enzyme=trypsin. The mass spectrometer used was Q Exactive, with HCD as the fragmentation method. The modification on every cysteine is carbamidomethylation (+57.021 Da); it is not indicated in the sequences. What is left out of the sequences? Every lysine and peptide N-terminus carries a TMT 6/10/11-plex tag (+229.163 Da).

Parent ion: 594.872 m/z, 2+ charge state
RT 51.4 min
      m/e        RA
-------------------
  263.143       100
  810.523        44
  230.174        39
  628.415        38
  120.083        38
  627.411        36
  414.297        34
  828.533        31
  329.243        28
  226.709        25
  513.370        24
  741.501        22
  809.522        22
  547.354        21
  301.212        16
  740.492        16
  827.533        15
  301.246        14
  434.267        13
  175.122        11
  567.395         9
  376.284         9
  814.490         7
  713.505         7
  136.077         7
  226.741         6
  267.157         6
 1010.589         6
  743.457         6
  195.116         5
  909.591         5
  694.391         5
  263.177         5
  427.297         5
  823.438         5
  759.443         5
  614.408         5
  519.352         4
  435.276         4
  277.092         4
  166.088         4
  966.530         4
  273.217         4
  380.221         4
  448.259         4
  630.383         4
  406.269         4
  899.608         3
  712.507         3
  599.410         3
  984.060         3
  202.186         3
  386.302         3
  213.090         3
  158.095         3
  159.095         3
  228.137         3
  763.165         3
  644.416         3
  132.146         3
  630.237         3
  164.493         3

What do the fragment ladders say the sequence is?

Taking the precursor at m/z 594.872 with its charge of 2+, we get a neutral mass of 1187.729 Da.

From a start of one proton (1.007), the b ions read from the N-terminal end:
b1 301.212: +300.205 = A with the terminal +229.16
b2 414.297: +113.085 = L/I
b3 513.370: +99.073 = V
b4 627.411: +114.041 = N
b5 740.492: +113.081 = L/I
b6 827.533: +87.041 = S
From: last b ion; to: whole peptide (MH+ - H2O); difference: 343.19 = residues left unassigned

The steps fix ALVNLS[gap 343.19], where a mass stands for residues that they leave open. Read L as L or I.

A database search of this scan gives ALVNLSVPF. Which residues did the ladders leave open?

343.19 Da is VPF, whose residues add up to 343.190.
Peptide mass: 1187.712 Da (calculated).

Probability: 0.99
Labelled peaks: 166.088: y1; 263.143: y2; 301.212: b1; 414.297: b2; 513.370: b3; 627.411: b4; 740.492: b5; 827.533: b6; 809.522: b6-H2O; 909.591: b7-NH3; 273.217: a1; 386.302: a2; 599.410: a4; 712.507: a5; 228.137: int NL; 120.083: imm. F; 230.174: whole tag